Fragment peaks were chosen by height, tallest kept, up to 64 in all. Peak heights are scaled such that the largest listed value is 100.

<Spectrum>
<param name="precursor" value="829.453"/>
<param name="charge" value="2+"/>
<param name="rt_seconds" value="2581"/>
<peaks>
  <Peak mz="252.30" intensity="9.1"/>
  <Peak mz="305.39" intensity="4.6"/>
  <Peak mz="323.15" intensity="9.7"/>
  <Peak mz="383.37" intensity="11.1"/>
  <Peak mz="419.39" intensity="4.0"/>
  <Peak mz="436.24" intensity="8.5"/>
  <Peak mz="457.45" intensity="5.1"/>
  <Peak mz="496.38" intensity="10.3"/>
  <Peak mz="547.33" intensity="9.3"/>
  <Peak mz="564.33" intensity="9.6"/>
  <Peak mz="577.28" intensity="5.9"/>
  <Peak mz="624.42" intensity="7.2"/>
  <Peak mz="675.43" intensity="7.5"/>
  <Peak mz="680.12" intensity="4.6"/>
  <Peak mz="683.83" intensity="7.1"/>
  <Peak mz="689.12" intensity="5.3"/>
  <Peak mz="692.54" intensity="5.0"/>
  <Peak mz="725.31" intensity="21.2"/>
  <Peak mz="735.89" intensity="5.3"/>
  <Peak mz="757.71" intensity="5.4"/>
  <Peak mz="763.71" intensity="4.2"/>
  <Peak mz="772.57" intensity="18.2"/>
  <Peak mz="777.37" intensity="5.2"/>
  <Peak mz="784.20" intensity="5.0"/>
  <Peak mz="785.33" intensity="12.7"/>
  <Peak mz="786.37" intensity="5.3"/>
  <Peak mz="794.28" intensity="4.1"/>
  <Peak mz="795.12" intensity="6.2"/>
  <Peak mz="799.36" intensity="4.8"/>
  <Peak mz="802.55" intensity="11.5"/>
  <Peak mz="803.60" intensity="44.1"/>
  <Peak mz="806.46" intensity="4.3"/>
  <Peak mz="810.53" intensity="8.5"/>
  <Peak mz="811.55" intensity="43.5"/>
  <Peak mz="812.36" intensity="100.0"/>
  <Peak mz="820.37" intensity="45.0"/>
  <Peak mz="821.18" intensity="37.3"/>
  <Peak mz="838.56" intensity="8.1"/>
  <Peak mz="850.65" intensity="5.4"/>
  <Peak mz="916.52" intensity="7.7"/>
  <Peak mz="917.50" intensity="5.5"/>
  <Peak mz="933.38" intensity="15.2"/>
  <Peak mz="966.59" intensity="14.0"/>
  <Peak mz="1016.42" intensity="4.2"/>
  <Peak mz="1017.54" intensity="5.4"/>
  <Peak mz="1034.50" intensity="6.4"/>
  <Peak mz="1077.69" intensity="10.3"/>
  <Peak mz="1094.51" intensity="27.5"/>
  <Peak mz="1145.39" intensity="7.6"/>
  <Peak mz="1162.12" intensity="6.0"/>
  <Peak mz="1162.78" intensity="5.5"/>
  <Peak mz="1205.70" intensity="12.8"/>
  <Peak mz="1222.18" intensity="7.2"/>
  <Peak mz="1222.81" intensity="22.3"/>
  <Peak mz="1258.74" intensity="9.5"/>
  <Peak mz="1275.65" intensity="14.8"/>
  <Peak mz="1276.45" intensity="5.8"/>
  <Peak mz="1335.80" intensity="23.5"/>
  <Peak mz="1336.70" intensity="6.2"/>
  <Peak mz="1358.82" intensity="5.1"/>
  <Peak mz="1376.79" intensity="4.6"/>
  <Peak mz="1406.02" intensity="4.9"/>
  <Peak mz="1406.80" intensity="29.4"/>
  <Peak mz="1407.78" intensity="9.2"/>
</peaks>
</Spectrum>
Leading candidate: NHALQQQLTQLTEK[Label:13C(6)] (prob. 0.99)
PTMs: a heavy SILAC label on K14
Intensity explained: 45%
Cleavages seen: 12 of 13
Taxon: Mus musculus
Precursor neutral mass: 1656.891 Da
Stretches of unproven order: E13-K14
Labelled peaks: 252.30 -> b2 | 323.15 -> b3 | 383.37 -> y3 | 436.24 -> b4 | 496.38 -> y4 | 547.33 -> b5-NH3 | 564.33 -> b5 | 624.42 -> y5 | 675.43 -> b6-NH3 | 725.31 -> y6 | 772.57 -> y13(2+) | 838.56 -> y7 | 916.52 -> b8-NH3 | 917.50 -> b8-NH3 isotope | 933.38 -> b8 | 966.59 -> y8 | 1017.54 -> b9-NH3 | 1034.50 -> b9 | 1077.69 -> y9-NH3 | 1094.51 -> y9 | 1205.70 -> y10-NH3 | 1222.81 -> y10 | 1258.74 -> b11-NH3 | 1275.65 -> b11 | 1335.80 -> y11 | 1336.70 -> y11 isotope | 1358.82 -> b12-H2O | 1376.79 -> b12 | 1406.80 -> y12 | 1407.78 -> y12 isotope

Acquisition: The biological material was derived from Mus musculus. Recorded for this sample: strain: TtT/GF; material: cultured cells; silac mix: vehicle (light) and TGFβ (heavy); fraction: fraction 12. Digestion enzyme: trypsin. Instrument: LTQ Orbitrap. The fragment scans are low resolution (about ±0.5 m/z).